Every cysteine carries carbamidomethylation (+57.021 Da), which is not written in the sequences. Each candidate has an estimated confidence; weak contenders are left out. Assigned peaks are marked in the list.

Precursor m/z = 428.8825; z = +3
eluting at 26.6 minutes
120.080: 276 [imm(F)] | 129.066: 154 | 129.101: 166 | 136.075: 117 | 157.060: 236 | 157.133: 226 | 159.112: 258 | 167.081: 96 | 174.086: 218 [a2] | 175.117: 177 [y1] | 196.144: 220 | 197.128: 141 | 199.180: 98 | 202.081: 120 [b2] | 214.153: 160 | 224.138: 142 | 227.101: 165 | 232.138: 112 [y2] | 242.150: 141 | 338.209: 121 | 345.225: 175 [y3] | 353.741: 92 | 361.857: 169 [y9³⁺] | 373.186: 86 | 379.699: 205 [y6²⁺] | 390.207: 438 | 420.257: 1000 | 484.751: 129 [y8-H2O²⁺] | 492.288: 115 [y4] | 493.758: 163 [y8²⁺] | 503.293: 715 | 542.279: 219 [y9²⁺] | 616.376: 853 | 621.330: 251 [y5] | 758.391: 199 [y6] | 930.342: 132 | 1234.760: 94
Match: NSPEVHEFIGR, almost certain, 99%
Monoisotopic mass: 1283.6258 Da; Intensity explained: 30%; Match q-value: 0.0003; Neutral mass: 1283.626 Da

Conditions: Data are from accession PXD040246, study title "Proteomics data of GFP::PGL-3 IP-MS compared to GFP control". The material is from Caenorhabditis elegans. Sample conditions: material: embryos; treatment: heat stress (26 °C); extract: GFP-Trap immunoprecipitation. Proteins were subjected to digestion with trypsin. Measured on Orbitrap Exploris 480 (HCD).